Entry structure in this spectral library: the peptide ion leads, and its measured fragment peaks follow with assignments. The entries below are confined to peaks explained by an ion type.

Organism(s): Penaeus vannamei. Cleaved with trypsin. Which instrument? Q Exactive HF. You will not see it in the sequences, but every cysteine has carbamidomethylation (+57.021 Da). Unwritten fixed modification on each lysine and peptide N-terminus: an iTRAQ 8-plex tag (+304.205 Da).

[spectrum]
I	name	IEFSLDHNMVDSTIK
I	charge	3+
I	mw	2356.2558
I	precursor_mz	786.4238
m/z (Th)|RA|Annotation
110.072|548|H immonium
390.298|166|a1
418.291|1000|b1
451.315|480|y1
547.339|101|b2
564.399|143|y2
573.807|218|b7++
621.826|71|b8-H2O++
630.829|583|b8++
696.347|156|b9++
752.484|100|y4
781.430|78|b4
803.401|86|b11++
867.508|188|y5
966.575|112|y6
1009.549|302|b6
Conf.: 99%